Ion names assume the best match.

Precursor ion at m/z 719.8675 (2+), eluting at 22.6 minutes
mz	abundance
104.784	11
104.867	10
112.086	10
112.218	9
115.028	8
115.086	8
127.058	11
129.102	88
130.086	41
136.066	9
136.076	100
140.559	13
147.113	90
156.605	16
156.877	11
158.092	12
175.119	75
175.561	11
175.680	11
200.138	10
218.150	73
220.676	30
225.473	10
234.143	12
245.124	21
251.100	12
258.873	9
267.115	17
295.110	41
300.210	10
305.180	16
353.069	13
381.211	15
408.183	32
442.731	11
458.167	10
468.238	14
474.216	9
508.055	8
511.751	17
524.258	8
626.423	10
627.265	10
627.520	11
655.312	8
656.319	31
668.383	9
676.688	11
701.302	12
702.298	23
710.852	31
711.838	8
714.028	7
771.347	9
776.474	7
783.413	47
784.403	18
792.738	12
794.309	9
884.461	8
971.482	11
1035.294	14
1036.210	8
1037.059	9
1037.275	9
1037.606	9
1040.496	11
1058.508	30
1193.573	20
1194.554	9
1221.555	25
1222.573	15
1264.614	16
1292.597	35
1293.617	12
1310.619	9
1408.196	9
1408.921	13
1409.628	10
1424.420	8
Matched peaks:
136.076  immonium Y
147.113  y1+
129.102  y1-H2O+
218.150  y2+
783.413  b7+
130.086  y1-NH3+
656.319  y6+
710.852  precursor-H2O++
1058.508  b10+
381.211  y3+
468.238  y4+
442.731  b8++
1040.496  b10-H2O+
971.482  b9+
200.138  y2-H2O+
112.086  immonium R-NH3
668.383  b6+
771.347  y7+
115.086  a2+
884.461  b8+
Candidate peptides:
1) AAQRLQDTSSYAK (0.99)
Molecular formula: C60H99N19O22
Mass error: -0.5 ppm
Bond coverage: 7 of 12
Source protein: Desmoplakin (DSP, P15924)
Location: 2760-2772
Taxon: Homo sapiens

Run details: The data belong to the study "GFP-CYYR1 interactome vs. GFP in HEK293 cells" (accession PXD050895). Sample origin: Homo sapiens. Experimental condition: strain: HEK293; material: cell lysate; extract: GFP-Trap affinity pull-down. The peptides come from proteins digested with trypsin. Acquisition details: instrument Q Exactive HF-X, fragmentation HCD.